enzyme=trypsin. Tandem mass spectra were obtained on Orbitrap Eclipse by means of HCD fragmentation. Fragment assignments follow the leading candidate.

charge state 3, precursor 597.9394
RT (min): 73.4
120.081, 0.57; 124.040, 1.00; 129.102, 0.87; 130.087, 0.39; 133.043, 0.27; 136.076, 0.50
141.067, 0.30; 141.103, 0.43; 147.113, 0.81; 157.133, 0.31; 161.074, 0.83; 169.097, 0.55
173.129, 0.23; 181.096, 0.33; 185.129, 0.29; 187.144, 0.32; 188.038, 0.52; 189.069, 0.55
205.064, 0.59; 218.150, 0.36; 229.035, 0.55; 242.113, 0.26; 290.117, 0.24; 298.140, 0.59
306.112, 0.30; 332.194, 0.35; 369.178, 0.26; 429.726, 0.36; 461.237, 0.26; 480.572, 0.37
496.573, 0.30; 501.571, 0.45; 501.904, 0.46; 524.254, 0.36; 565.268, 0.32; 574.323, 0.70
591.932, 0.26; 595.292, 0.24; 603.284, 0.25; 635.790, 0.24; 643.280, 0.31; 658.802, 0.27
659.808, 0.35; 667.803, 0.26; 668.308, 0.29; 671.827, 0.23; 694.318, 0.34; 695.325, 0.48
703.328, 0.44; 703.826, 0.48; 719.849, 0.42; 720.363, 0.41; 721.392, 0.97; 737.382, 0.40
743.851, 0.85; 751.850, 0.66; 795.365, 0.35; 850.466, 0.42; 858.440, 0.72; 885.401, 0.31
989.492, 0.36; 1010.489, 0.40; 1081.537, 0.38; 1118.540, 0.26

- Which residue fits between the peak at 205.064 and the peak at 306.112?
  The spacing comes out at 101.048. That corresponds to threonine (T), residue mass 101.048.

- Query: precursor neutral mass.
  Neutral mass = 3 × (m/z − 1.00728) = 1790.796 Da.

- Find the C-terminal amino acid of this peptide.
  Lysine, symbol K.

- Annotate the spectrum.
  147.11	y1+ +K
218.15	y2+ +A
332.19	y3+ +N
461.24	y4+ +E
574.32	y5+ +L
721.39	y6+ +F
858.44	y7+ +H
429.73	y7++
989.49	y8+ +M
1118.54	y9+ +E
595.29	y10++ +A
659.81	y11++ +E
695.33	y12++ +A
743.85	y13++ +P
205.06	b2+ +GM[Oxidation]
306.11	b3+ +T
129.10	y1-H2O+
130.09	y1-NH3+
141.07	b2-CH4SO+
242.11	b3-CH4SO+
591.93	precursor-H2O+++
298.14	internal PAE
369.18	internal PAEA
120.08	immonium F

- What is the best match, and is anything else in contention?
  GM[Oxidation]TPAEAEMHFLENAK 0.98